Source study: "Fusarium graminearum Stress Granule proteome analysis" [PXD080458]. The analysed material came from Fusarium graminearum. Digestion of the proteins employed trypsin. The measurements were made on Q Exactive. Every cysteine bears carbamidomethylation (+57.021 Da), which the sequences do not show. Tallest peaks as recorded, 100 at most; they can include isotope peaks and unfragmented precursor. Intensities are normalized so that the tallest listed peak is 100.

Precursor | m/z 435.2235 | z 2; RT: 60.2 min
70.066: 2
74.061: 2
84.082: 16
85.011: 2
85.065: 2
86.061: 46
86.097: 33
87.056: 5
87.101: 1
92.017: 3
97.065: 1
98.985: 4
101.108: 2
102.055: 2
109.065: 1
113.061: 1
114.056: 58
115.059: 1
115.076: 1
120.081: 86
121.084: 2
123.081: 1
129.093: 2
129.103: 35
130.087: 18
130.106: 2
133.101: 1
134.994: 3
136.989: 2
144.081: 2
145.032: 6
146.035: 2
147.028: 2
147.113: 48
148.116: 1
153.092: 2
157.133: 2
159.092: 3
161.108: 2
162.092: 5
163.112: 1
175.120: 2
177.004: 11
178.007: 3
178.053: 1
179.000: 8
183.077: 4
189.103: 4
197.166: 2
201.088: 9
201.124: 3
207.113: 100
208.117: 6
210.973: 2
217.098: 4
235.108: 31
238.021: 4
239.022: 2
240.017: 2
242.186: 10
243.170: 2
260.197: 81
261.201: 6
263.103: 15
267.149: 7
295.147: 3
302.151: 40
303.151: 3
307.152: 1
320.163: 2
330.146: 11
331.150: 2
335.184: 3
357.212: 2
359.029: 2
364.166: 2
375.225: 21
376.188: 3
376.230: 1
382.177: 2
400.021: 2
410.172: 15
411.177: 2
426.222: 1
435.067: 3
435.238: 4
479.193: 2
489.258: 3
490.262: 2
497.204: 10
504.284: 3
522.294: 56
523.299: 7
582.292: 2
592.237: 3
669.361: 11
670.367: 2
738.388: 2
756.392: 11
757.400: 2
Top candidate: (ac)-ASFFDLK (99%)
Chemical formula: C42H60N8O12
Share of listed intensity explained: 83%
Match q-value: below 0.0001
Protein: Replication factor C subunit 2 (FUG_LOCUS257669, A0A2H3G6U9)
Location: 2-8
Protein's organism: Gibberella zeae
Neutral mass: 868.432 Da
Residues the ladder does not order: none
Matched peaks:
mz,ion
147.113,y1
260.197,y2
375.225,y3
522.294,y4
669.361,y5
335.184,y5++
756.392,y6
114.056,b1
201.088,b2
129.103,y1-H2O
130.087,y1-NH3
242.186,y2-H2O
243.170,y2-NH3
357.212,y3-H2O
504.284,y4-H2O
738.388,y6-H2O
183.077,b2-H2O
330.146,b3-H2O
592.237,b5-H2O
86.061,a1
320.163,a3
426.222,p-H2O++
207.113,internal SF-CO
217.098,internal SF-H2O
235.108,internal SF
263.103,internal FD
267.149,internal FF-CO
295.147,internal FF
364.166,internal SFF-H2O
376.188,internal FDL
382.177,internal SFF
410.172,internal FFD
497.204,internal SFFD
84.082,imm(K-NH3)
86.097,imm(L/I)
101.108,imm(K)
120.081,imm(F)
87.101,imm(L/I) iso1
115.059,b1 iso1
121.084,imm(F) iso1
130.106,y1-H2O iso1
148.116,y1 iso1
208.117,internal SF-CO iso1
261.201,y2 iso1
331.150,b3-H2O iso1
376.230,y3 iso1
411.177,internal FFD iso1
523.299,y4 iso1
670.367,y5 iso1
757.400,y6 iso1